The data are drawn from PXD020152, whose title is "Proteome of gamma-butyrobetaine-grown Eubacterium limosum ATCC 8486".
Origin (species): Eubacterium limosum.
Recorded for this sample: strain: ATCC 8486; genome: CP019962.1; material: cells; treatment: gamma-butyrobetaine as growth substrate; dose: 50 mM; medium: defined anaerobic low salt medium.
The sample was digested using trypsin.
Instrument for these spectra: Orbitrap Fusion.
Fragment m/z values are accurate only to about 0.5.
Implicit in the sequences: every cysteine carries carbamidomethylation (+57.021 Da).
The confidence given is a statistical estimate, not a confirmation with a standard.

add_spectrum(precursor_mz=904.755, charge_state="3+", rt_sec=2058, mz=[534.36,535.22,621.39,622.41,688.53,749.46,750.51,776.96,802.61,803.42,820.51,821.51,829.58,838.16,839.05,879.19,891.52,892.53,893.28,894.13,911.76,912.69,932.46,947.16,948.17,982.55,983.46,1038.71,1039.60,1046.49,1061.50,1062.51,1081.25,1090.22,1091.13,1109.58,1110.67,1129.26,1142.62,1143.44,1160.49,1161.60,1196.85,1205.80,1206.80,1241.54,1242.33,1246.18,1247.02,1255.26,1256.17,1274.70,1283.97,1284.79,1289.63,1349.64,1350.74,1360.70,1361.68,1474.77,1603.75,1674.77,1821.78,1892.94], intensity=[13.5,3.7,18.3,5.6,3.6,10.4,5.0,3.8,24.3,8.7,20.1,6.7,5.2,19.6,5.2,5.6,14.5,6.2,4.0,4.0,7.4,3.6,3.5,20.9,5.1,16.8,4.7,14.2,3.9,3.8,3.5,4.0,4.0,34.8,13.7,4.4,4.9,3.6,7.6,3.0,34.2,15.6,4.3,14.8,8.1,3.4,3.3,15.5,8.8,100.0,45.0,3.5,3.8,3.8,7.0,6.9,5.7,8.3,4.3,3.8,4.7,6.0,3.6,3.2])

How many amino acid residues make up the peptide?
26 residues.

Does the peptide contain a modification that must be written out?
The answer is yes: oxidation on M8.

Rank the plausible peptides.
AGLTIDDM(+15.99)DLVEANEAFAAQSCAVGK - 0.99

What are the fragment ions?
1255.26  b24++
1090.22  b21++
1160.49  b11
802.61  b15++
947.16  b18++
820.51  y8
838.16  b16++
621.39  y6
982.55  b19++
1161.60  b11 M+1
1246.18  b24-H2O++
1205.80  b23++
891.52  y9
1038.71  y10
534.36  y5
749.46  y7
1360.70  b13
1142.62  b11-H2O
1289.63  b12
821.51  y8 M+1
892.53  y9 M+1
1674.77  b16
622.41  y6 M+1
750.51  y7 M+1
1603.75  b15
1109.58  y11
1361.68  b13 M+1
1062.51  y20-H2O++
1081.25  b21-H2O++
1039.60  y10 M+1
1046.49  b20++
776.96  y15++
1474.77  b14
535.22  y5 M+1
1821.78  b17
1129.26  y21++
1061.50  b10
1274.70  b25-H2O++
1892.94  b18
1143.44  b11-H2O M+1

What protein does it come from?
Acetyl-CoA acetyltransferase (B2M23_01195, A0AAC9QRC8), residues 304 to 329.

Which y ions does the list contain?
y5, y6, y7, y8, y9, y10, y11, y15 and y21.

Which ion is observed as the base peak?
At m/z 1255.26: b24++, corresponding to the first 24 residues (AGLTIDDMDLVEANEAFAAQSCAV), charge 2+.

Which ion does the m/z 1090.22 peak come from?
The signal at m/z 1090.22 is annotated b21++: the first 21 residues (AGLTIDDMDLVEANEAFAAQS), charge 2+.